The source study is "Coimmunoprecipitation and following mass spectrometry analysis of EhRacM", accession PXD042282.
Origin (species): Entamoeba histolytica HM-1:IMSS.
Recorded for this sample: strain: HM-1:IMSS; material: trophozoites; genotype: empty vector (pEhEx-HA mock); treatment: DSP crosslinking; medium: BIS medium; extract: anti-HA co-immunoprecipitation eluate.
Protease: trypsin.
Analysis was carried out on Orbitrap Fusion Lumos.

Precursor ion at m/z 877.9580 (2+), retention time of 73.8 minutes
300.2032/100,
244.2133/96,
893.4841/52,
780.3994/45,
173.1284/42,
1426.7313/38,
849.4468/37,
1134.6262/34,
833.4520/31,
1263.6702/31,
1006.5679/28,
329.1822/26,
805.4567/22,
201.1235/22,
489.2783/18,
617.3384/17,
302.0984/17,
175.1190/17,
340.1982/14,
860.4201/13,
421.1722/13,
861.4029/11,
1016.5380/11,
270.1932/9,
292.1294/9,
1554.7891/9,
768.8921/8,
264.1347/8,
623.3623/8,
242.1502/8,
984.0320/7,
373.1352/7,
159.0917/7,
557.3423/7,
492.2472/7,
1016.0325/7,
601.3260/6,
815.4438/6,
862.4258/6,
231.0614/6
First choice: SIQYEQILYQSLNR, probability 99%
Mods: none
Calculated mass: 1753.8999 Da
Precursor mass error: +0.9 ppm
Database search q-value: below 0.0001
Source protein: Inositol polyphosphate 5-phosphatase, putative (EHI_160860, C4M2Q4)
Protein positions: 388-401
Species: Entamoeba histolytica
Neutral mass: 1753.901 Da
Interpreted peaks: [(173.1284, "a2+"), (175.1190, "y1+"), (201.1235, "b2+"), (242.1502, "int(IQ)"), (264.1347, "int(QY-CO)"), (292.1294, "int(QY)"), (329.1822, "b3+"), (421.1722, "int(QYE)"), (489.2783, "y4+"), (492.2472, "b4+"), (617.3384, "y5+"), (768.8921, "y12-H2O++"), (780.3994, "y6+"), (862.4258, "b7+"), (893.4841, "y7+"), (1006.5679, "y8+"), (1134.6262, "y9+"), (1263.6702, "y10+"), (1426.7313, "y11+"), (1554.7891, "y12+")]